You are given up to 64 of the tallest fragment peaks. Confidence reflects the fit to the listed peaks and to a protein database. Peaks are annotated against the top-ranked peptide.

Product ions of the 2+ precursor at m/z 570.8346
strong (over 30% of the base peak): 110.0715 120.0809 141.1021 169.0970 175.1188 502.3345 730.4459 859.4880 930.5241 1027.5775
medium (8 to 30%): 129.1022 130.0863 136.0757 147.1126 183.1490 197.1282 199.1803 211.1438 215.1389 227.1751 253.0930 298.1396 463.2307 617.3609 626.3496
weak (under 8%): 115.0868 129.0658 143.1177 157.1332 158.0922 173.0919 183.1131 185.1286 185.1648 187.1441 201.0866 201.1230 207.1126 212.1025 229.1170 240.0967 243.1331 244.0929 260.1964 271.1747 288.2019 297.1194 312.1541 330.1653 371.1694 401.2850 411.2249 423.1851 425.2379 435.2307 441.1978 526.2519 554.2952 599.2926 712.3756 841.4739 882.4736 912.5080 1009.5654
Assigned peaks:
141.10	int(PA-CO)
158.09	y1-NH3
169.10	int(PA)
173.09	int(AE-CO)
175.12	y1
183.15	a2
187.14	int(TL-CO)
197.13	int(TL-H2O)
199.18	int(LL-CO)
201.09	int(AE)
201.12	int(LD-CO)
211.14	b2
215.14	int(TL)
227.18	int(LL)
229.12	int(LD)
243.13	int(EL)
271.17	y2-NH3
288.20	y2
298.14	int(PAE)
312.15	int(LDT-H2O)
330.17	int(LDT)
401.29	y3
411.22	b4
502.33	y4
526.25	int(PAELD)
617.36	y5
730.45	y6
841.47	y7-H2O
859.49	y7
912.51	y8-H2O
930.52	y8
1009.57	y9-H2O
1027.58	y9
Best hit: IPAELDTLLR, probability 99%
Formula: C51H89N13O16
Matched intensity: 68%
Bonds covered: 9 of 9
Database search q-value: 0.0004
Stretches of unproven order: none

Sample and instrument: Species in the dataset: Spodoptera frugiperda and Trichoplusia ni. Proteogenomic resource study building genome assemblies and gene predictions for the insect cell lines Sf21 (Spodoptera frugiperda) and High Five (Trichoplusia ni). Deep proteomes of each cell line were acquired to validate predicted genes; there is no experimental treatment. The sample: strain: Sf21; material: cells; extract: tryptic peptides, high pH reversed-phase prefractionated; method: MaxQuant Andromeda peak list, HCD FTMS. Digestion of the proteins employed trypsin. Where isotope peaks gave a fragment's charge, it was converted to its singly charged m/z.